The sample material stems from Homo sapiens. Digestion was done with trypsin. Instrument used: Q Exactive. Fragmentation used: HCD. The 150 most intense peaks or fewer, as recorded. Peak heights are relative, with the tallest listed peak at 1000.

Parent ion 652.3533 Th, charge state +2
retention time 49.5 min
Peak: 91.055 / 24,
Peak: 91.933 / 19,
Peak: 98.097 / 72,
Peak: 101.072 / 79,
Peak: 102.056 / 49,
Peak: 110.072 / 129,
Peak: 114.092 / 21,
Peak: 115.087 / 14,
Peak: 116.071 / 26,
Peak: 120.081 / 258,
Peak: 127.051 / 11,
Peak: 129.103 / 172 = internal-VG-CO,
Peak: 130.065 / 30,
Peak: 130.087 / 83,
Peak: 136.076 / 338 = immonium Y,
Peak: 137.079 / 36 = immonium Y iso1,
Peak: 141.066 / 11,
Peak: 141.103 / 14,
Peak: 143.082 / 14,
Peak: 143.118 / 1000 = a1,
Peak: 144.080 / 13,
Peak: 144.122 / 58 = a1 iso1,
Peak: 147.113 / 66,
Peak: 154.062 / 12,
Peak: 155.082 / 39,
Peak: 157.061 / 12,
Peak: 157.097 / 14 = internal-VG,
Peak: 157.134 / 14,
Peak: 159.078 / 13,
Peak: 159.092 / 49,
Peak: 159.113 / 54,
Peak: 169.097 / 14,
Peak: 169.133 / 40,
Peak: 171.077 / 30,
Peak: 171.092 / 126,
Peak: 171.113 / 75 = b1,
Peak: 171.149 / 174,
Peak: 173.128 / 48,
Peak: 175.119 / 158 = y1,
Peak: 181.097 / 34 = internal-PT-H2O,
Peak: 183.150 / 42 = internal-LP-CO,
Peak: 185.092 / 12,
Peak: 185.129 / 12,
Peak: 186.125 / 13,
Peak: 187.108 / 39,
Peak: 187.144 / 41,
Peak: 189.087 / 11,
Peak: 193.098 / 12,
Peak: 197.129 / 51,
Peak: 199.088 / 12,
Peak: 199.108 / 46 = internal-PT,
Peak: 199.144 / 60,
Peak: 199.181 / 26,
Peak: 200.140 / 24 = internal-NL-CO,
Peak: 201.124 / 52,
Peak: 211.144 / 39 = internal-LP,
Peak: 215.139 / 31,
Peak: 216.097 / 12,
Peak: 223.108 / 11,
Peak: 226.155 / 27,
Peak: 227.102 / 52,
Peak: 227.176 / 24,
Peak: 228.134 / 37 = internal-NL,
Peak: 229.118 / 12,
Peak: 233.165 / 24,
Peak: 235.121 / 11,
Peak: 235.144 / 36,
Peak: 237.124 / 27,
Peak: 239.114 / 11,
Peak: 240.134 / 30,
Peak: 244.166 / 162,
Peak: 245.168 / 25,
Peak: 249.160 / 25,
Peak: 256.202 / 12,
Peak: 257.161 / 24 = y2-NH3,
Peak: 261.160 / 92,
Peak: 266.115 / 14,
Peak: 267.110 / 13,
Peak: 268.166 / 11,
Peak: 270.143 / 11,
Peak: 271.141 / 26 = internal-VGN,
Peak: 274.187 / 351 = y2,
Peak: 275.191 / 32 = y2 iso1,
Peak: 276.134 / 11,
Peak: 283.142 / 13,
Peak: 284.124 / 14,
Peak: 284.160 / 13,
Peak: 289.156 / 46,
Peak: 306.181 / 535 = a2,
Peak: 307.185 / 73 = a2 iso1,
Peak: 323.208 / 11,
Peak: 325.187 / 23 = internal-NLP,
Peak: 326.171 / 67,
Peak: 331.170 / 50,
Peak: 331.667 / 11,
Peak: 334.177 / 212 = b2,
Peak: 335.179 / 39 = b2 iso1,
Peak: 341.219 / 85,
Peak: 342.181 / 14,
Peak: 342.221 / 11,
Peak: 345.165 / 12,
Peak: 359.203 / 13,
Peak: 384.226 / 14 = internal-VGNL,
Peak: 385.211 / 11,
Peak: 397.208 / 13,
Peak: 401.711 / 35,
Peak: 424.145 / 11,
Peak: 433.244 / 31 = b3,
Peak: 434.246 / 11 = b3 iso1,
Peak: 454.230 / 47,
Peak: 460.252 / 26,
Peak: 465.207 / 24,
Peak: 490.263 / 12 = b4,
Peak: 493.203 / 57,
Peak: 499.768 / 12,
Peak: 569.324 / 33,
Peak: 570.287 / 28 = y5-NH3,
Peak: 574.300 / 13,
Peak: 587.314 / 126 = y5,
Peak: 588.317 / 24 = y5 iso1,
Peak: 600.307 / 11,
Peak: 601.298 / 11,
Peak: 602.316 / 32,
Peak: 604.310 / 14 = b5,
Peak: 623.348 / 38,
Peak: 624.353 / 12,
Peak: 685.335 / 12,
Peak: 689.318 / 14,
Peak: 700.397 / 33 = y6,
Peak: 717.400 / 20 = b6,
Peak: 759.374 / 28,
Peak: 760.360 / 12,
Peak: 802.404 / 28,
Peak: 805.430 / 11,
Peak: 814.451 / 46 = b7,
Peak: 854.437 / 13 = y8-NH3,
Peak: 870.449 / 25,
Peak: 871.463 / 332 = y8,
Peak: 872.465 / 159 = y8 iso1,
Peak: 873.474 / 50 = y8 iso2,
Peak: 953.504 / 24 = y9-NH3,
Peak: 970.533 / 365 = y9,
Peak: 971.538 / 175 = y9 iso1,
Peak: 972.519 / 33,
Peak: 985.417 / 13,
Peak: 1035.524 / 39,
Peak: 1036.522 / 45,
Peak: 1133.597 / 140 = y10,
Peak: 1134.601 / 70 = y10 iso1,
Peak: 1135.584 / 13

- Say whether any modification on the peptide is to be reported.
  Modified: yes (carbamidomethylation on the N-terminus).

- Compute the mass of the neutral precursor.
  1302.692 Da, the result of (m/z minus 1.00728) times 2.

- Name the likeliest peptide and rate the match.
  [+57.0215]-IYVGNLPTDVR
P(correct): 0.85
Other candidates: none

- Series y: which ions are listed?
  y1, y2, y5, y6, y8, y9 and y10.